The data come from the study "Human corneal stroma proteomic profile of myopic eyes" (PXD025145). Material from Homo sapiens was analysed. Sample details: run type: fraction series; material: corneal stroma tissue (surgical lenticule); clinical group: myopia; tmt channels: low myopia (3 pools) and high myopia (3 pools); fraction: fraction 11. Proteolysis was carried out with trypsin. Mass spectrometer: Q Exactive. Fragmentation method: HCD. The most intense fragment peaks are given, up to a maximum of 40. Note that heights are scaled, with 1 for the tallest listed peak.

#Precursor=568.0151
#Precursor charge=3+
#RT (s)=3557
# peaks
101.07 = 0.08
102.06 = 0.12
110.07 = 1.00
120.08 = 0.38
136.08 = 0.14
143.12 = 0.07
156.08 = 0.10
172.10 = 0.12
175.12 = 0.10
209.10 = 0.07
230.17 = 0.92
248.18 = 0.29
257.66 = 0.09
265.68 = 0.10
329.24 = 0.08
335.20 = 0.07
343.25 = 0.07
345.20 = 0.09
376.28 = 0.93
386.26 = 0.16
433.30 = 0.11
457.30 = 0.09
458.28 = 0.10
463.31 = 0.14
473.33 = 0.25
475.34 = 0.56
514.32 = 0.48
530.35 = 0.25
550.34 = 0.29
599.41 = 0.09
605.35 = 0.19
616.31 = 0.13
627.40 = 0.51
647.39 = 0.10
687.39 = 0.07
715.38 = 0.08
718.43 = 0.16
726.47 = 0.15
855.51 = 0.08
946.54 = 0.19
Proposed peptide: [+229.1629]-GLNIFAVEVGPK[+229.1629] (prob. 90%)
Mods: a TMT 6/10/11-plex tag on the N-terminus and a TMT 6/10/11-plex tag on K12
Molecular formula: C74[13C]8H134N16[15N]2O20
Theoretical neutral mass: 1701.0231 Da
Bond coverage: 5 of 11
Protein: EF-hand calcium-binding domain-containing protein 7 (EFCAB7, A8K855)
Residues: 591-602
Fragment ions: immonium E = 102.06; immonium F = 120.08; intact tag = 230.17; y3++ = 265.68; y1 = 376.28; y2 = 473.33; b3 = 514.32; y3 = 530.35; a4 = 599.41; b4 = 627.40